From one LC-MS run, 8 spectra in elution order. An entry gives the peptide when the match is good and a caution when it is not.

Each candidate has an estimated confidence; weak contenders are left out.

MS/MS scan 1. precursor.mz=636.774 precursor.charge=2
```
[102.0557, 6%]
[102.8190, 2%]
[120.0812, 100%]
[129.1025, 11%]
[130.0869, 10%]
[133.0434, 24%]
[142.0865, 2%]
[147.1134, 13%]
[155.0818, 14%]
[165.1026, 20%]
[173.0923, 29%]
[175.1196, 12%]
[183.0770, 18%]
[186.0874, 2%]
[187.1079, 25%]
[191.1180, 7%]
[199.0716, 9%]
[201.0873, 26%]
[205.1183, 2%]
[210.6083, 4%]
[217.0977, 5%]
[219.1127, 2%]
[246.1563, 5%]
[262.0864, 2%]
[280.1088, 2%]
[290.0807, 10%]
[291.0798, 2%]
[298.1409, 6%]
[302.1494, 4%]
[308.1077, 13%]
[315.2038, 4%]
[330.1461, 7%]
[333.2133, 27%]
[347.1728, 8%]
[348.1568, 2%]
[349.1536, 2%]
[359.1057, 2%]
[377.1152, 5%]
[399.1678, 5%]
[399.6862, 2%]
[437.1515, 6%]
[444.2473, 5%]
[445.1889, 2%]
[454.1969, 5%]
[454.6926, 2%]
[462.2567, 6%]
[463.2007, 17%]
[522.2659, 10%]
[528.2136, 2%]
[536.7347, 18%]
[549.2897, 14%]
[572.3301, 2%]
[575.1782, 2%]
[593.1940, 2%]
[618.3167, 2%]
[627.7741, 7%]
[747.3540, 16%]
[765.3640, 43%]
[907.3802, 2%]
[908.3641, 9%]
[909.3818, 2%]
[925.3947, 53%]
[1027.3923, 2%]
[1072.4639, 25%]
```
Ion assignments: 102.0557 a1 | 120.0812 imm(F) | 129.1025 y1-H2O | 130.0869 y1-NH3 | 133.0434 imm(C(cam)) | 147.1134 y1 | 173.0923 a2 | 183.0770 b2-H2O | 191.1180 int. AF-CO | 201.0873 b2 | 219.1127 int. AF | 262.0864 int. C[Carbamidomethyl]E-CO | 290.0807 int. C[Carbamidomethyl]E | 308.1077 int. FC[Carbamidomethyl] | 315.2038 y2-H2O | 330.1461 b3-H2O | 333.2133 y2 | 348.1568 b3 | 359.1057 int. C[Carbamidomethyl]ES-H2O | 377.1152 int. C[Carbamidomethyl]ES | 437.1515 int. FC[Carbamidomethyl]E | 444.2473 y3-H2O | 454.1969 y7-H2O++ | 454.6926 y7-NH3++ | 462.2567 y3 | 463.2007 y7++ | 536.7347 y8++ | 549.2897 y4 | 618.3167 y5-H2O | 627.7741 parent-H2O++ | 747.3540 y6-H2O | 765.3640 y6 | 907.3802 y7-H2O | 908.3641 y7-NH3 | 925.3947 y7 | 1072.4639 y8
Sequence: EAFC[Carbamidomethyl]ESSEK[Carboxymethyl]K
Posterior probability: 0.75
Not ruled out: -

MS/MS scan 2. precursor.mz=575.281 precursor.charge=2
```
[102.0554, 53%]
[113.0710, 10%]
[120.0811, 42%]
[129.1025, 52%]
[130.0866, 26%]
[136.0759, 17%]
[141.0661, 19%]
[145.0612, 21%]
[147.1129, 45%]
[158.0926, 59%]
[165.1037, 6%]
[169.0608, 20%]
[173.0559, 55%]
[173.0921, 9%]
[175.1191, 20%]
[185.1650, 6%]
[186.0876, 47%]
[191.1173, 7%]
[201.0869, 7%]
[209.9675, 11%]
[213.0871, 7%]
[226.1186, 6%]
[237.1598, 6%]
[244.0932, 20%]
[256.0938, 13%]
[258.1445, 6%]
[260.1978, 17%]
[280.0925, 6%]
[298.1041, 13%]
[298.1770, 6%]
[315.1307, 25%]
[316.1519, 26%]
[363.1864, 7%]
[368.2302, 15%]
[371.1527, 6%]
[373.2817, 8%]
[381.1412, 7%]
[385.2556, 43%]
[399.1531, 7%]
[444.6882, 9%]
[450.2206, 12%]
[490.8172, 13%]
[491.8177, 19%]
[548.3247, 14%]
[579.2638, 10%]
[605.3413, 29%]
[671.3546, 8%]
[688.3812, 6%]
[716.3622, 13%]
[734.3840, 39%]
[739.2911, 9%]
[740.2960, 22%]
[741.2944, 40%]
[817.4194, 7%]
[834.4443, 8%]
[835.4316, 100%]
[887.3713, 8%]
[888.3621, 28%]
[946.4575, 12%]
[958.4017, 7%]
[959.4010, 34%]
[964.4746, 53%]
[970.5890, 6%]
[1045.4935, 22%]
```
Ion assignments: 102.0554 imm(E) | 136.0759 imm(Y) | 158.0926 a2 | 169.0608 b2-NH3 | 173.0921 int. AE-CO | 175.1191 y1 | 186.0876 b2 | 201.0869 int. AE | 298.1041 b3-NH3 | 315.1307 b3 | 368.2302 y3-NH3 | 385.2556 y3 | 399.1531 b4-NH3 | 548.3247 y4 | 605.3413 y5 | 734.3840 y6 | 817.4194 y7-H2O | 835.4316 y7 | 946.4575 y8-H2O | 964.4746 y8
Sequence: NAETQ[Deamidated]GYPIR
Posterior probability: 0.99
Not ruled out: -
PTMs: deamidation on Q5
Elemental formula: C49H76N14O18
Calculated monoisotopic mass: 1148.5462 Da
Backbone bonds with an ion: 7 of 9
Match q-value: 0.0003
Residues the ladder does not order: N1-A2, P8-I9

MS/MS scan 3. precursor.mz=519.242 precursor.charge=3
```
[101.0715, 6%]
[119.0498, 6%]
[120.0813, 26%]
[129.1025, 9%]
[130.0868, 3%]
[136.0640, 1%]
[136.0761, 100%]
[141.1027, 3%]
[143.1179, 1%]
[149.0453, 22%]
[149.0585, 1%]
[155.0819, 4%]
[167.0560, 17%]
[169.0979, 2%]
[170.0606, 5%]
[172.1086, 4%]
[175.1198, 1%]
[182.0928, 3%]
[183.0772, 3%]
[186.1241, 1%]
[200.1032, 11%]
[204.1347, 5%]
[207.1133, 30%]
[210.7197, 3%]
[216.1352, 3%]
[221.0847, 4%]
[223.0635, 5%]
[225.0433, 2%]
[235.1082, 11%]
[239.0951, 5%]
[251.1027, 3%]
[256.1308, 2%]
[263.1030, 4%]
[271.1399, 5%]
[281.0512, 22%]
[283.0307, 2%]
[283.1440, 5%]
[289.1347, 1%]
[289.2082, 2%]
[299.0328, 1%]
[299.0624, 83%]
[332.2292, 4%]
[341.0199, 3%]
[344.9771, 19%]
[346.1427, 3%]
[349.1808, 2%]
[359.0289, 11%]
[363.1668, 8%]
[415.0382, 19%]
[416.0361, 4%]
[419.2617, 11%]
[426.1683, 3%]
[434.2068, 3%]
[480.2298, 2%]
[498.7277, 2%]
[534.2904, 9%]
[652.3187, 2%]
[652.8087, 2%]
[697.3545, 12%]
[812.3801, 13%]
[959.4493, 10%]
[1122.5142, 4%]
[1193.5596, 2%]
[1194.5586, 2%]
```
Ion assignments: 101.0715 imm(Q) | 120.0813 imm(F) | 129.1025 y1-H2O | 130.0868 y1-NH3 | 136.0761 imm(Y) | 172.1086 int. AQ-CO | 200.1032 int. AQ | 207.1133 a2 | 235.1082 b2 | 263.1030 int. FD | 271.1399 int. AQA | 332.2292 y2 | 346.1427 b3-NH3 | 349.1808 y5++ | 363.1668 b3 | 419.2617 y3 | 426.1683 int. YFD | 434.2068 b4 | 480.2298 y7++ | 534.2904 y4 | 697.3545 y5 | 812.3801 y6 | 959.4493 y7 | 1122.5142 y8 | 1193.5596 y9 | 1194.5586 y9 iso1
Sequence: YAQAYFDYDSK[Carbamidomethyl]K
Posterior probability: 0.55
Not ruled out: YAQAYFDYDSKK[Carbamidomethyl], 0.20

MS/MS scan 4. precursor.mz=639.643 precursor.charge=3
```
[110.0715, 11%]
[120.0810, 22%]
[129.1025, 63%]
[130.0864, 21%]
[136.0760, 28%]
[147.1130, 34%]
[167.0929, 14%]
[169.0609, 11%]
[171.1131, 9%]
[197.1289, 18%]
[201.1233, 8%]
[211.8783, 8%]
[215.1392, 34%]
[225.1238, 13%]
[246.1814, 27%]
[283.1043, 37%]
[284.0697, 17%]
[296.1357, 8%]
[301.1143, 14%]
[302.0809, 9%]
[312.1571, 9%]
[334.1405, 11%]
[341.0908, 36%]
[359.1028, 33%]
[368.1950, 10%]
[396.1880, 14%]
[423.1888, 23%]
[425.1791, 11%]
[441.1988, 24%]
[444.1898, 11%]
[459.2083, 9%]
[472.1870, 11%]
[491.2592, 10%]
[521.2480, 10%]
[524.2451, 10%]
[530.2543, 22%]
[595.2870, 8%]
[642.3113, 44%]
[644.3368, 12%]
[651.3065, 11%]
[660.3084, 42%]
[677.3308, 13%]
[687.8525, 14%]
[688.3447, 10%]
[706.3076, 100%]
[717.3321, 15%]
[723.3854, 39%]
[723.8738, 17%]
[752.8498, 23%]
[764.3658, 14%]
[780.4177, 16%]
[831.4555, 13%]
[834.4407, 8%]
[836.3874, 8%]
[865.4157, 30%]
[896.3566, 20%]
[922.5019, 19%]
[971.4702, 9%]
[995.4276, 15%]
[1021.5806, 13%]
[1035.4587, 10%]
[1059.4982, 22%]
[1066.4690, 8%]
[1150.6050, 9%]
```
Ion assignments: 110.0715 imm(H) | 129.1025 y1-H2O | 130.0864 y1-NH3 | 136.0760 imm(Y) | 147.1130 y1 | 246.1814 y2 | 284.0697 b3-H2O | 296.1357 int. ASH | 302.0809 b3 | 341.0908 b4-H2O | 359.1028 b4 | 425.1791 int. ASHE | 444.1898 a5 | 472.1870 b5 | 644.3368 y11++ | 687.8525 y12++ | 834.4407 y7-NH3 | 836.3874 b16++ | 896.3566 b9 | 922.5019 y8 | 995.4276 b10 | 1021.5806 y9 | 1066.4690 b11 | 1150.6050 y10
Sequence: C[Pyro-carbamidomethyl]GTGLASHEVAQGYKEVK
Posterior probability: 0.70
Not ruled out: -

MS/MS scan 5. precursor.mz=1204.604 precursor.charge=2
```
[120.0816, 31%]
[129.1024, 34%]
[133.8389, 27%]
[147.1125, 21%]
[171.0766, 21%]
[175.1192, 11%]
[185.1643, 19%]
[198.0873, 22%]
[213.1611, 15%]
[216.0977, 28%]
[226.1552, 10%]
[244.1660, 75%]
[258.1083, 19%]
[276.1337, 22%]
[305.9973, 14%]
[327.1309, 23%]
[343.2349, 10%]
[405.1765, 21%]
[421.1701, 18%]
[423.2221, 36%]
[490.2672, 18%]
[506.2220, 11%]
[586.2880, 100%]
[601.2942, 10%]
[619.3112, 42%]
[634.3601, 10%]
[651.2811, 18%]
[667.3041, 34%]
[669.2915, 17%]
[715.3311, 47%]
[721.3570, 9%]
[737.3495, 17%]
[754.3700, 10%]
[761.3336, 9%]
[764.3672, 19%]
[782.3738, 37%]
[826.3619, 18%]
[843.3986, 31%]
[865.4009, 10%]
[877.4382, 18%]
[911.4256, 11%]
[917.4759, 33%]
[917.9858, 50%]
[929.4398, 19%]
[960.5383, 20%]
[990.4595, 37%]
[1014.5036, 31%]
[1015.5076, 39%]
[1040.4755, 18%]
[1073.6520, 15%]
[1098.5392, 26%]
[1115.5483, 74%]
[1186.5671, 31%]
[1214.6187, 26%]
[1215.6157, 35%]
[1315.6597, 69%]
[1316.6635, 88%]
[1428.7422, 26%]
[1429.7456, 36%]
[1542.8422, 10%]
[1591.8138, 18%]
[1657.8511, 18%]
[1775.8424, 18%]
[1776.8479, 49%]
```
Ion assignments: 175.1192 y1 | 185.1643 a2 | 213.1611 b2 | 634.3601 y6 | 865.4009 b8 | 877.4382 y8 | 1014.5036 y9 | 1015.5076 y9 iso1 | 1098.5392 y10-NH3 | 1115.5483 y10 | 1214.6187 y11 | 1215.6157 y11 iso1 | 1315.6597 y12 | 1316.6635 y12 iso1 | 1428.7422 y13 | 1429.7456 y13 iso1
Sequence: VLSTGEYDLITVTHNETSTGIR isolated at M+2
Posterior probability: 0.90
Not ruled out: -
PTMs: none
Elemental formula: C103H168N28O38
Calculated monoisotopic mass: 2405.2074 Da
Backbone bonds with an ion: 10 of 21
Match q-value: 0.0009
Residues the ladder does not order: V1-L2, S3-D8, N15-E16, T17-I21

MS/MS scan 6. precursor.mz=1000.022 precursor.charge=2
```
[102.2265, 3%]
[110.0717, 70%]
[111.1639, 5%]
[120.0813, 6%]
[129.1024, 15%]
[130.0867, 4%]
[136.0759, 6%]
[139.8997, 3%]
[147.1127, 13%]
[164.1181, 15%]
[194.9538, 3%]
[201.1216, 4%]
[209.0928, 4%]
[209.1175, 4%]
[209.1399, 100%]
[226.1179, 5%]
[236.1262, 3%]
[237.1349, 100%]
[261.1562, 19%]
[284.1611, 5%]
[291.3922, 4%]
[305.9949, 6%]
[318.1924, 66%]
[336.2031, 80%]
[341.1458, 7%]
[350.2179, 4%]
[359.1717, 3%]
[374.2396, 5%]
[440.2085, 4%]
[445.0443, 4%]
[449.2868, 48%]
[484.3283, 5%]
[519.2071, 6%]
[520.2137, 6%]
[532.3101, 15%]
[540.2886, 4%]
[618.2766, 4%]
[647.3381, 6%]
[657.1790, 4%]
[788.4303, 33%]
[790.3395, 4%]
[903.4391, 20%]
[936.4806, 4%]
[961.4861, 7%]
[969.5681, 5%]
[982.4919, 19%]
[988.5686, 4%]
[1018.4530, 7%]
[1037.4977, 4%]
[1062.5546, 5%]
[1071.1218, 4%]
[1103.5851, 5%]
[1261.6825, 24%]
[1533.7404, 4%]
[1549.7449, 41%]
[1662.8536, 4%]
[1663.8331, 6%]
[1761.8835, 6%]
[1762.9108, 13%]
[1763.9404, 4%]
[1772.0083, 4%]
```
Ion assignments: 110.0717 imm(H) | 120.0813 imm(F) | 129.1024 y1-H2O | 130.0867 y1-NH3 | 147.1127 y1 | 209.1399 a2 | 237.1349 b2 | 261.1562 y2 | 318.1924 b3-H2O | 336.2031 b3 | 341.1458 int. PEN | 374.2396 y3 | 449.2868 b4 | 532.3101 y5 | 647.3381 y6 | 936.4806 b8 | 961.4861 y9 | 1062.5546 y10 | 1549.7449 y14 | 1662.8536 y15 | 1761.8835 y16
Sequence: HVVLPENFTSNIDSAINK isolated at M+1
Posterior probability: 0.99
Not ruled out: -
PTMs: none
Elemental formula: C88H140N24O29
Calculated monoisotopic mass: 1997.0218 Da
Backbone bonds with an ion: 10 of 17
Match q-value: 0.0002
Residues the ladder does not order: H1-V2, P5-F8, S10-I12, S14-A15

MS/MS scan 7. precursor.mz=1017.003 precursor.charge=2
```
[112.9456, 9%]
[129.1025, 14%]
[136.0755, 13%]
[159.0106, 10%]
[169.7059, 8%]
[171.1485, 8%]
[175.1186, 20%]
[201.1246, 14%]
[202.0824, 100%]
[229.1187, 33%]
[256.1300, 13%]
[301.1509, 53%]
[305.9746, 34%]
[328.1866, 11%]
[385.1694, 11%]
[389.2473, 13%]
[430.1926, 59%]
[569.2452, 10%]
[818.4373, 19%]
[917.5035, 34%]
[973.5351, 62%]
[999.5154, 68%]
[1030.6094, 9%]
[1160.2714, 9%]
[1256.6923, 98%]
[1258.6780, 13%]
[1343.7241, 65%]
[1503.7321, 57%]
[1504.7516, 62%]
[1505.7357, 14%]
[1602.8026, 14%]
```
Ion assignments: 175.1186 y1 | 201.1246 int. VE-CO | 202.0824 b2 | 229.1187 int. VE | 301.1509 b3 | 328.1866 int. VEV | 389.2473 y3 | 430.1926 b4 | 818.4373 y7 | 917.5035 y8 | 1030.6094 y9 | 1256.6923 y11 | 1343.7241 y12 | 1503.7321 y13 | 1602.8026 y14
Sequence: SNVEVC[Carbamidomethyl]SPEIVNSVETLR isolated at M+1
Posterior probability: 0.99
Not ruled out: -
PTMs: carbamidomethylation on C6
Elemental formula: C84H142N24O32S
Calculated monoisotopic mass: 2030.9943 Da
Backbone bonds with an ion: 11 of 17
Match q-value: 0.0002
Residues the ladder does not order: S1-N2, P8-E9, N12-E15, T16-L17

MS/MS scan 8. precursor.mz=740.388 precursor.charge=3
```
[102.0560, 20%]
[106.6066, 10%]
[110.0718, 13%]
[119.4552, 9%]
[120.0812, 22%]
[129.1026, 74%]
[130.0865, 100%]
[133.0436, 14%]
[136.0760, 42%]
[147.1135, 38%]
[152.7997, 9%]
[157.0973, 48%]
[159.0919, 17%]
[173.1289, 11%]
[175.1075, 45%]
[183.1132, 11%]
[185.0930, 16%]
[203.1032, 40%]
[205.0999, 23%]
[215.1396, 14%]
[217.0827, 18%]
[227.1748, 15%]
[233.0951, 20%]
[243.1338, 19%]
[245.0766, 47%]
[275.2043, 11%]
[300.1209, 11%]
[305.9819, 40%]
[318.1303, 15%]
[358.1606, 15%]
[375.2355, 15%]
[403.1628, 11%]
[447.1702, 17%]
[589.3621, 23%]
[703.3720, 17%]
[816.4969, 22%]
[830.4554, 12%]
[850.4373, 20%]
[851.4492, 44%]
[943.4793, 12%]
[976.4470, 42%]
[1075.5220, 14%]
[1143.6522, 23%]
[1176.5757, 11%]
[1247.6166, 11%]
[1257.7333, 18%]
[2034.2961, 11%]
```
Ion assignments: 102.0560 imm(E) | 129.1026 y1-H2O | 130.0865 y1-NH3 | 133.0436 imm(C(cam)) | 147.1135 y1 | 175.1075 a2 | 185.0930 b2-H2O | 203.1032 b2 | 275.2043 y2 | 300.1209 b3-H2O | 318.1303 b3 | 358.1606 int. DEI | 403.1628 int. LEC[Carbamidomethyl] | 447.1702 b4 | 589.3621 y5 | 816.4969 y7 | 1143.6522 y10
Sequence: TTDEILEC[Carbamidomethyl]INNVNINSIKK isolated at M+1
Posterior probability: 0.90
Not ruled out: -
PTMs: carbamidomethylation on C8
Elemental formula: C93H160N26O34S
Calculated monoisotopic mass: 2217.1311 Da
Backbone bonds with an ion: 8 of 18
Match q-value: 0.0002
Residues the ladder does not order: I5-I9, N10-V12, N13-I14, N15-I17

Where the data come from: The biological material was derived from Clostridioides difficile 630. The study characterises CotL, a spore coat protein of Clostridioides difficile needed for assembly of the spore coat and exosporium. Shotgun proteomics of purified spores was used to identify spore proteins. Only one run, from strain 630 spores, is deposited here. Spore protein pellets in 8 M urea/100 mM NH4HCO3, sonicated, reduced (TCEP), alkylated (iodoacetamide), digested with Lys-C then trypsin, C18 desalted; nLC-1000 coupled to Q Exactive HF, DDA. The sample was digested using trypsin. Note that the data were acquired on Q Exactive HF with HCD fragmentation.